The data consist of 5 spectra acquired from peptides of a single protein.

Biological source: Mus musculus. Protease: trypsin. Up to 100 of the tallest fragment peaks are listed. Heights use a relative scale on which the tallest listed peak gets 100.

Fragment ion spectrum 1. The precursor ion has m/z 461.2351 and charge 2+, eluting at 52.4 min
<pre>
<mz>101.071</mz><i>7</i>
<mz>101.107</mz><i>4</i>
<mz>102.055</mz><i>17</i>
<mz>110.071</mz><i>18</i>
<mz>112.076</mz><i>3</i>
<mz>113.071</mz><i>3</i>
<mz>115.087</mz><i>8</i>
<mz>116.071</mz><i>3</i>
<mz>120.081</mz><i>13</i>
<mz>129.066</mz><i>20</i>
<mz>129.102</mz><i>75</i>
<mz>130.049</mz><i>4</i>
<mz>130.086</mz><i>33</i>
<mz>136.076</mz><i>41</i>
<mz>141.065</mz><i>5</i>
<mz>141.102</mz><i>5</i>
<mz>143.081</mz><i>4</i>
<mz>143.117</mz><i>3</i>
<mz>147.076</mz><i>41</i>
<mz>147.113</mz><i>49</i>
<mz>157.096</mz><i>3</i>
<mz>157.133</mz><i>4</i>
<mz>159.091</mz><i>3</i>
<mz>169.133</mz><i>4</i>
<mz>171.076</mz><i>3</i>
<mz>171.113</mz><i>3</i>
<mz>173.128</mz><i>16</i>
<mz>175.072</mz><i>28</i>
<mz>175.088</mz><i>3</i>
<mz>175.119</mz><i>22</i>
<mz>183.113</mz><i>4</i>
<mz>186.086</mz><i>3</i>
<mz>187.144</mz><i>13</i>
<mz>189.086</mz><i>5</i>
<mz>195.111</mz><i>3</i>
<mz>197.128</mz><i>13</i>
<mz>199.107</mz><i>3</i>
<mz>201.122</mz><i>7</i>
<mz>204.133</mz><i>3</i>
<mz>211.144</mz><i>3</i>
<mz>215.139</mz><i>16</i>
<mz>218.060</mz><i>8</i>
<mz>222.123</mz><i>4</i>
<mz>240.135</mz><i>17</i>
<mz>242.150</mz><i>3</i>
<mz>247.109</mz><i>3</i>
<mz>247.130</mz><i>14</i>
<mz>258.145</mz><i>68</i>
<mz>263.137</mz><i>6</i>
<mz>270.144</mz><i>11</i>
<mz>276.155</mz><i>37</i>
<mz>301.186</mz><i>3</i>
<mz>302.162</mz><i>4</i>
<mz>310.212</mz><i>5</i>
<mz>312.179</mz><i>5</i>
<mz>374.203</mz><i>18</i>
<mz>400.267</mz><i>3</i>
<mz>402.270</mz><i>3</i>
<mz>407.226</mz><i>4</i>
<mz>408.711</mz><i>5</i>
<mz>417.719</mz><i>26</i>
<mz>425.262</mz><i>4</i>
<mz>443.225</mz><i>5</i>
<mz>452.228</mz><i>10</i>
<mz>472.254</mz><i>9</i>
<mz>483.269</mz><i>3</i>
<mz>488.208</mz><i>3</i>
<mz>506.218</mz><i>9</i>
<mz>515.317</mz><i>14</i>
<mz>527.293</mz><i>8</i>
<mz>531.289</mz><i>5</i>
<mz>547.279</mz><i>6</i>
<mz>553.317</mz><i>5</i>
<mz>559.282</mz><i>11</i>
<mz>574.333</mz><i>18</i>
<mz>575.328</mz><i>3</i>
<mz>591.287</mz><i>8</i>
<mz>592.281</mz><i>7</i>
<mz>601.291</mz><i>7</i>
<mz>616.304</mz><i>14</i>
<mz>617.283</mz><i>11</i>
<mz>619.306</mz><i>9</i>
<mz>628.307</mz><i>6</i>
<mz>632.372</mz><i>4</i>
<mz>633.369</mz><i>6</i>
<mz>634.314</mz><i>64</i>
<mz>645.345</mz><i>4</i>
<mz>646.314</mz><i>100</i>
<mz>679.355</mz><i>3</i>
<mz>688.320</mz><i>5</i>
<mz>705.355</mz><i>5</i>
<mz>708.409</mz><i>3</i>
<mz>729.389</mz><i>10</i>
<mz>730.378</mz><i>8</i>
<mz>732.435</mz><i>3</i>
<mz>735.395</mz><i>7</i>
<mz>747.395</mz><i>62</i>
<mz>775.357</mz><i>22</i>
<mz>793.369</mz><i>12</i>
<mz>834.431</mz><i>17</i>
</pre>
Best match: SSLSRDEK [99%]
Assigned peaks:
| m/z | ion |
|---|---|
| 101.11 | imm K |
| 102.06 | imm E |
| 129.10 | y1-H2O |
| 130.09 | y1-NH3 |
| 147.08 | a2 |
| 147.11 | y1 |
| 173.13 | SL-CO internal |
| 175.07 | b2 |
| 183.11 | SL-H2O internal |
| 201.12 | SL internal |
| 258.15 | y2-H2O |
| 270.14 | b3-H2O |
| 276.16 | y2 |
| 374.20 | y6^2 |
| 408.71 | y7-H2O^2 |
| 417.72 | y7^2 |
| 452.23 | parent-H2O^2 |
| 472.25 | LSRD internal |
| 488.21 | SRDE internal |
| 531.29 | b5 |
| 547.28 | y4 |
| 616.30 | y5-H2O |
| 617.28 | y5-NH3 |
| 628.31 | b6-H2O |
| 634.31 | y5 |
| 646.31 | b6 |
| 729.39 | y6-H2O |
| 730.38 | y6-NH3 |
| 747.40 | y6 |
| 775.36 | b7 |
| 834.43 | y7 |

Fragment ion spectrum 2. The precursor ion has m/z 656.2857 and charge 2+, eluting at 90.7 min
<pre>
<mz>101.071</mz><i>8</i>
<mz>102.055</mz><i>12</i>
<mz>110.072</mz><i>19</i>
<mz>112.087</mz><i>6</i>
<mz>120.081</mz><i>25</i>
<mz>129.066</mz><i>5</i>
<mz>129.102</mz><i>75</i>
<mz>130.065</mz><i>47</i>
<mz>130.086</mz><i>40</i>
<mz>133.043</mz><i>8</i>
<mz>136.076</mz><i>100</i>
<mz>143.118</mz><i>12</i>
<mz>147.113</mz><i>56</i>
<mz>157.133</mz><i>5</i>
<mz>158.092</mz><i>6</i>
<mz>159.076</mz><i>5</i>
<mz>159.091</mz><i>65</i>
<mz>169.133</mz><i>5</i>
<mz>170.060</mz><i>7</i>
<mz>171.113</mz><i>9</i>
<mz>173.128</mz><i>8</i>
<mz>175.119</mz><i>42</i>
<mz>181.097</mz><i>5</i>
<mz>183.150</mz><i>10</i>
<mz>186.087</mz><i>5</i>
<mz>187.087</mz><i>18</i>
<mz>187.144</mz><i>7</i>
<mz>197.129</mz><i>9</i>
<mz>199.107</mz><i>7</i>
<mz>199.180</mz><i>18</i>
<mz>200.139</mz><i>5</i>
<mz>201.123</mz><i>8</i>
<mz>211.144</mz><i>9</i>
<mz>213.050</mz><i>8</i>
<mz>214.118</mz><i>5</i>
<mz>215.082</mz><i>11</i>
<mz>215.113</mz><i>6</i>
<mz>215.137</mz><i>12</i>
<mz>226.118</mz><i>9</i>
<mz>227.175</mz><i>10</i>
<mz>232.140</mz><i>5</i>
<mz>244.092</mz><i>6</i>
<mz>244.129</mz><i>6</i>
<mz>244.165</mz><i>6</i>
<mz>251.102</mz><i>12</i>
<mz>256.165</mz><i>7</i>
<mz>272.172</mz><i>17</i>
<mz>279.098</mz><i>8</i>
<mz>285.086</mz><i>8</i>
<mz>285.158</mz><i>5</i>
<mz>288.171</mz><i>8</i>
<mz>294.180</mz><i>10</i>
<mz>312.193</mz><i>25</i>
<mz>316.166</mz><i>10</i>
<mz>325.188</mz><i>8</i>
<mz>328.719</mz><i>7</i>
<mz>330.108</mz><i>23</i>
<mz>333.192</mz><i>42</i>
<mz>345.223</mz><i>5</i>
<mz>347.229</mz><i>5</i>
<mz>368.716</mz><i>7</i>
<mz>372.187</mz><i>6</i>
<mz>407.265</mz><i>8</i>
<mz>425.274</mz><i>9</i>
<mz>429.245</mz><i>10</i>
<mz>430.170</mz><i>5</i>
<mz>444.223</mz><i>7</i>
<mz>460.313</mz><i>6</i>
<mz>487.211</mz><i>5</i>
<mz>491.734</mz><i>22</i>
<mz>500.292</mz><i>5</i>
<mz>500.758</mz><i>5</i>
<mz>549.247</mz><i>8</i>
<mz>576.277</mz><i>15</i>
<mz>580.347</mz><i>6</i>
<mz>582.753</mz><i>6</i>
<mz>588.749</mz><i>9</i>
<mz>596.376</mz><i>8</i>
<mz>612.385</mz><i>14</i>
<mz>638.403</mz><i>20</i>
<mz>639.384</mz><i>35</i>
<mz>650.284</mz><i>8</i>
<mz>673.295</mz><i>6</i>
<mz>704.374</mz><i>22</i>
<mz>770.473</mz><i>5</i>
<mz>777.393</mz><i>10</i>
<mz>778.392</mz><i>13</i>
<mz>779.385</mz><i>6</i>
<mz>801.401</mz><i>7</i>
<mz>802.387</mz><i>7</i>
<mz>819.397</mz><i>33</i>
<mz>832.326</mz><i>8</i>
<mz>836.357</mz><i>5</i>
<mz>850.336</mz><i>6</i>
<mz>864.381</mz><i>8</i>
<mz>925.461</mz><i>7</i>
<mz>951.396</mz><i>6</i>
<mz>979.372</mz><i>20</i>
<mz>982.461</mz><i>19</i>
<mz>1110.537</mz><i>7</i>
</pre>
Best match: (+27.99)-WDYDKNEWK [90%]
Assigned peaks:
| m/z | ion |
|---|---|
| 102.06 | imm E |
| 129.10 | y1-H2O |
| 130.09 | y1-NH3 |
| 136.08 | imm Y |
| 147.11 | y1 |
| 159.09 | imm W |
| 187.09 | a1 |
| 215.08 | b1 |
| 316.17 | y2-NH3 |
| 330.11 | b2 |
| 333.19 | y2 |
| 372.19 | KNE internal |
| 430.17 | NEW internal |
| 444.22 | y3-H2O |
| 487.21 | DKNE internal |
| 491.73 | y7^2 |
| 549.25 | y8^2 |
| 576.28 | y4 |
| 704.37 | y5 |
| 819.40 | y6 |
| 832.33 | b6-H2O |
| 850.34 | b6 |
| 979.37 | b7 |
| 982.46 | y7 |

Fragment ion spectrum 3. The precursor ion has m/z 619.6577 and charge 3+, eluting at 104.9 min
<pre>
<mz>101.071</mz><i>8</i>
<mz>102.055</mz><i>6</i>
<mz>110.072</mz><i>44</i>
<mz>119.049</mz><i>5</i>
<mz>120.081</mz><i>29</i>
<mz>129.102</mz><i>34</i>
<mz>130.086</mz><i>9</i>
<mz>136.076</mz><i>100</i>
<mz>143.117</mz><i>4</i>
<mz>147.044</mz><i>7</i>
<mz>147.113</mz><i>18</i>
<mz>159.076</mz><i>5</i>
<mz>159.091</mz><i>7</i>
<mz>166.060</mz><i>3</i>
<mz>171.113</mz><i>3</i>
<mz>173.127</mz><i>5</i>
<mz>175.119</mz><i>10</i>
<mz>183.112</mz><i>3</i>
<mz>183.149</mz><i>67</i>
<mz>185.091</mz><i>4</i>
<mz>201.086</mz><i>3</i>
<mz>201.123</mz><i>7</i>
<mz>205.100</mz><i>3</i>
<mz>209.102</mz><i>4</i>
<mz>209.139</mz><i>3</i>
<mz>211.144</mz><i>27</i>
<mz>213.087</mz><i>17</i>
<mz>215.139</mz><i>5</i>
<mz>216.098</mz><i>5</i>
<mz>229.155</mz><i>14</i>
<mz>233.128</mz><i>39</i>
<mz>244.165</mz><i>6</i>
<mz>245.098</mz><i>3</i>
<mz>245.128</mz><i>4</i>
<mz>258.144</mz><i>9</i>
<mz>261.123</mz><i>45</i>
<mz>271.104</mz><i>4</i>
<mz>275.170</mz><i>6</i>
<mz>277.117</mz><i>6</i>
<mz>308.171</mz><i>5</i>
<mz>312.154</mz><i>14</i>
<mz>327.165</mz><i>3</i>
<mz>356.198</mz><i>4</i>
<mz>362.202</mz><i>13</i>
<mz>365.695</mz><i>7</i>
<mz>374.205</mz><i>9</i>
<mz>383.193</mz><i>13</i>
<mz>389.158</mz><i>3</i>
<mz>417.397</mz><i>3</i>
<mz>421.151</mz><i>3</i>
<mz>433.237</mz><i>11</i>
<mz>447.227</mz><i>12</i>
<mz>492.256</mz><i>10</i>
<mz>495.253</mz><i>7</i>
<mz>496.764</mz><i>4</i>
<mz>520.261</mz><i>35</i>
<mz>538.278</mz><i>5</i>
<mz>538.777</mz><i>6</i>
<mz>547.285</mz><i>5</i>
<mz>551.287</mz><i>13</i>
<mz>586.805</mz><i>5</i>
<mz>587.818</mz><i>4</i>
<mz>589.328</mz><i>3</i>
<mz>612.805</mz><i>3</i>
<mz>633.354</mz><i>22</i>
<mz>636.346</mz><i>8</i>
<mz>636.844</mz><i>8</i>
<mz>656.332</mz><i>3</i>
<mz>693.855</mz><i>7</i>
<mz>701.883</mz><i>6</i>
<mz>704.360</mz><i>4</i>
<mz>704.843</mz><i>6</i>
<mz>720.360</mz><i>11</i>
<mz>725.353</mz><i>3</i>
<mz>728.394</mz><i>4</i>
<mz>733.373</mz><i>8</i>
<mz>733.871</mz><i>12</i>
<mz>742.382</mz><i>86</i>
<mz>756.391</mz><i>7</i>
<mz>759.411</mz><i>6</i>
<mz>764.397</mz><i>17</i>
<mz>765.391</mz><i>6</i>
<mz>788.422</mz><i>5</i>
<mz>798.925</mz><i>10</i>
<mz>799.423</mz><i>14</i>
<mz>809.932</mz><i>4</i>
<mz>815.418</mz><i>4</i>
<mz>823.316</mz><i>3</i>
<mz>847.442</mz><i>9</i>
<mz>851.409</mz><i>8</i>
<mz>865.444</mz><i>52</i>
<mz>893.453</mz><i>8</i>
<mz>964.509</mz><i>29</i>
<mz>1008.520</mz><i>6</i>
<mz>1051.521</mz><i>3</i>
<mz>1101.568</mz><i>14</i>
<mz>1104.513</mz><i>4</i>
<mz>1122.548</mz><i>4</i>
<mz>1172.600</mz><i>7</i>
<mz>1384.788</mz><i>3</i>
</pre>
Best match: YPLPDVAHVTMLSASQK [99%]
Assigned peaks:
| m/z | ion |
|---|---|
| 101.07 | imm Q |
| 110.07 | imm H |
| 129.10 | y1-H2O |
| 130.09 | y1-NH3 |
| 136.08 | imm Y |
| 143.12 | VA-CO internal |
| 147.11 | y1 |
| 159.08 | SA internal |
| 171.11 | VA internal |
| 173.13 | VT-CO internal |
| 183.11 | VT-H2O internal |
| 183.15 | PL-CO internal |
| 185.09 | PD-CO internal |
| 201.12 | VT internal |
| 209.10 | AH internal |
| 211.14 | PL internal |
| 213.09 | PD internal |
| 216.10 | SQ internal |
| 233.13 | a2 |
| 258.14 | y2-NH3 |
| 261.12 | b2 |
| 275.17 | y2 |
| 308.17 | y6-H2O^2 |
| 312.15 | PDV internal |
| 356.20 | b3-H2O |
| 362.20 | y3 |
| 374.21 | b3 |
| 383.19 | PDVA internal |
| 433.24 | y4 |
| 447.23 | b8^2 |
| 495.25 | y14^3 |
| 496.76 | b9^2 |
| 538.28 | b10-H2O^2 |
| 538.78 | b10-H2O^2 13C |
| 547.29 | b10^2 |
| 551.29 | y10^2 |
| 586.81 | y11^2 |
| 612.81 | b11^2 |
| 633.35 | y6 |
| 636.35 | y12^2 |
| 636.84 | y12^2 13C |
| 693.86 | y13^2 |
| 728.39 | a7 |
| 733.37 | y14-H2O^2 |
| 733.87 | y14-NH3^2 |
| 742.38 | y14^2 |
| 756.39 | b7 |
| 764.40 | y7 |
| 798.93 | y15^2 |
| 799.42 | y15^2 13C |
| 847.44 | y16^2 |
| 865.44 | y8 |
| 893.45 | b8 |
| 964.51 | y9 |
| 1101.57 | y10 |
| 1172.60 | y11 |

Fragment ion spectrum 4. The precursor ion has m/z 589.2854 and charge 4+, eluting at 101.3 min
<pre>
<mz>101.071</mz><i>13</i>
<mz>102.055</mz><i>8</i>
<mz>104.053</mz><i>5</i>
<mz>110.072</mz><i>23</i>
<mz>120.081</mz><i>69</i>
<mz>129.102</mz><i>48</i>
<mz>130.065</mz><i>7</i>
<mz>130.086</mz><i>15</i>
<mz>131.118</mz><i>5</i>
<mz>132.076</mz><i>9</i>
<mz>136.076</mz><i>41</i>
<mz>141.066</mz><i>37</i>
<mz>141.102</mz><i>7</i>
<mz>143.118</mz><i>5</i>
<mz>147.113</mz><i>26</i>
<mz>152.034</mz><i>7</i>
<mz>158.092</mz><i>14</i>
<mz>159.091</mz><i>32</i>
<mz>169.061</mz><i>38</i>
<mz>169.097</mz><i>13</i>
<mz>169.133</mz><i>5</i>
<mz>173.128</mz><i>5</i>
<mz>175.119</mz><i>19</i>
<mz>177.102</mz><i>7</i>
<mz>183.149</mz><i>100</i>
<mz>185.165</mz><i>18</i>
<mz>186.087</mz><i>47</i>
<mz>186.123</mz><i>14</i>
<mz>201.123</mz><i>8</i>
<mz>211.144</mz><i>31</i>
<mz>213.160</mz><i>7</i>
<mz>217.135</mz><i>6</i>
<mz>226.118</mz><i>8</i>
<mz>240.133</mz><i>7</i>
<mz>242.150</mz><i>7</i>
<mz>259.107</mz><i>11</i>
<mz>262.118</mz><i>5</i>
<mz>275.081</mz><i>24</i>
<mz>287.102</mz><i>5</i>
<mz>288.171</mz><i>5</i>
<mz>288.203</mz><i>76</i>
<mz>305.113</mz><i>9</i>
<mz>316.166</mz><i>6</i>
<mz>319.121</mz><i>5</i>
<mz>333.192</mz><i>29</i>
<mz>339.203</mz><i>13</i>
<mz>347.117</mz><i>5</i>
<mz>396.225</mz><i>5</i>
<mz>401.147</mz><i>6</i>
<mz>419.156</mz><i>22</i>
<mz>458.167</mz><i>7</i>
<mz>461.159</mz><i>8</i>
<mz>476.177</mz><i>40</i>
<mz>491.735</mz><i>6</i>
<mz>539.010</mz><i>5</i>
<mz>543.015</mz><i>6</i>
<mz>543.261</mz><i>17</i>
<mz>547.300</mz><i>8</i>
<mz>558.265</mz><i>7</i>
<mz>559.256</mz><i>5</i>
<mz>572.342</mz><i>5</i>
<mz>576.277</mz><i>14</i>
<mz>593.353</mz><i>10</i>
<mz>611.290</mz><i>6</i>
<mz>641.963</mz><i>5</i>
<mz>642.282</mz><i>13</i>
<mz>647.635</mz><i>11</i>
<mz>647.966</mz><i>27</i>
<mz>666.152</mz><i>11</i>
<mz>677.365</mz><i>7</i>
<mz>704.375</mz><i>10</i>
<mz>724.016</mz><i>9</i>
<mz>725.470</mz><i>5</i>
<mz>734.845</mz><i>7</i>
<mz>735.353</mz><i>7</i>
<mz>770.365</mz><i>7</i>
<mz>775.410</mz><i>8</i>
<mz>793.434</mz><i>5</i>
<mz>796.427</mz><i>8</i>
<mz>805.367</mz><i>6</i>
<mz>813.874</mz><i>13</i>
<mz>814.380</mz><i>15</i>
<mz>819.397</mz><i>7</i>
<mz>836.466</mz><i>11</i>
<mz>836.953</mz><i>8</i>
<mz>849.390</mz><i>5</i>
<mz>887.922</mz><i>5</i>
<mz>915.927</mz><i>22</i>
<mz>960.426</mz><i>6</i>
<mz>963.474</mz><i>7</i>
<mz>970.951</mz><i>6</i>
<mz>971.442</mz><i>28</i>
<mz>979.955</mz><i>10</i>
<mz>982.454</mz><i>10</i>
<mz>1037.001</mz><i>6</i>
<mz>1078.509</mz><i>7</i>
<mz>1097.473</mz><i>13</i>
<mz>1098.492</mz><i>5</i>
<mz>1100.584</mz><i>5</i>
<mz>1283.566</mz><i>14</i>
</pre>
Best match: ANPIQGFSAK(+57.02)WDYDKNEWK [90%]
Assigned peaks:
| m/z | ion |
|---|---|
| 101.07 | imm Q |
| 102.06 | imm E |
| 120.08 | imm F |
| 129.10 | y1-H2O |
| 130.09 | y1-NH3 |
| 136.08 | imm Y |
| 147.11 | y1 |
| 158.09 | a2 |
| 159.09 | imm W |
| 169.06 | b2-NH3 |
| 186.09 | b2 |
| 316.17 | y2-NH3 |
| 333.19 | y2 |
| 339.20 | PIQ internal |
| 396.23 | b4 |
| 491.74 | y7^2 |
| 543.02 | y17^4 |
| 558.27 | y4-H2O |
| 559.26 | y4-NH3 |
| 576.28 | y4 |
| 642.28 | y9^2 |
| 704.38 | y5 |
| 734.85 | y10^2 |
| 735.35 | y10^2 13C |
| 770.37 | y11^2 |
| 805.37 | y12-NH3^2 |
| 813.87 | y12^2 |
| 814.38 | y12^2 13C |
| 819.40 | y6 |
| 915.93 | y14^2 |
| 970.95 | y15-H2O^2 |
| 971.44 | y15-NH3^2 |
| 979.96 | y15^2 |
| 982.45 | y7 |
| 1283.57 | y9 |

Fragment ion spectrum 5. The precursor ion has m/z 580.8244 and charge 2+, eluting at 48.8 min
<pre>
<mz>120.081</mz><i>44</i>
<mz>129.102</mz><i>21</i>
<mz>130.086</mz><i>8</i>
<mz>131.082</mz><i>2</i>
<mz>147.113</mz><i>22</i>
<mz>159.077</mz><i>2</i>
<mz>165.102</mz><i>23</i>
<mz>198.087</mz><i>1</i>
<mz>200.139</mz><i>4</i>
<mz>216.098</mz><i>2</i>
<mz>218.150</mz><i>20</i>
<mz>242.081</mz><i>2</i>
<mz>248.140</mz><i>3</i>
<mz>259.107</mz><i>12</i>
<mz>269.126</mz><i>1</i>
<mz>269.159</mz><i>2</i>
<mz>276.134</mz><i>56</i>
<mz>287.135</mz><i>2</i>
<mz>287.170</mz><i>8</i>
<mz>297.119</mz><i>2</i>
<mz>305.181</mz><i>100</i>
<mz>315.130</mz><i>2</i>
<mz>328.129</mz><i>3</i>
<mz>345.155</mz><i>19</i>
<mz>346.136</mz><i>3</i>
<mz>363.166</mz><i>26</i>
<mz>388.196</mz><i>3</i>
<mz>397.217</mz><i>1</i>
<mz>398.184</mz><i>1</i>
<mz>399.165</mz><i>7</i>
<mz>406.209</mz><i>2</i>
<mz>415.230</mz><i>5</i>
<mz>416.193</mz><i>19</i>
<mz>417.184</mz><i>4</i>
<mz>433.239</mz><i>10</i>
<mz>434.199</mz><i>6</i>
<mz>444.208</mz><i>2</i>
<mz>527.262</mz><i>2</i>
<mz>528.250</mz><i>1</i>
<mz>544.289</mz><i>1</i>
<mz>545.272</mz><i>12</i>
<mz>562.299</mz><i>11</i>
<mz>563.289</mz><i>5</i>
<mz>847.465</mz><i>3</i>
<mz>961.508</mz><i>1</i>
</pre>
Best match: KANPIQGFSAK [98%]
Assigned peaks:
| m/z | ion |
|---|---|
| 120.08 | imm F |
| 129.10 | y1-H2O |
| 130.09 | y1-NH3 |
| 131.08 | SA-CO internal |
| 147.11 | y1 |
| 159.08 | SA internal |
| 200.14 | b2 |
| 218.15 | y2 |
| 287.17 | y3-H2O |
| 305.18 | y3 |
| 363.17 | GFSA internal |
| 415.23 | y8-H2O^2 |
| 847.47 | y8 |
| 961.51 | y9 |

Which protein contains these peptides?
Cytochrome c oxidase subunit 4 isoform 1, mitochondrial (Cox4i1, P19783).

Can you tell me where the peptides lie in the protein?
YPLPDVAHVTMLSASQK (44-60), SSLSRDEK (71-78), KANPIQGFSAK (149-159), ANPIQGFSAKWDYDKNEWK (150-168), WDYDKNEWK (160-168).

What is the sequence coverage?
A total of 45 of 169 residues (27%).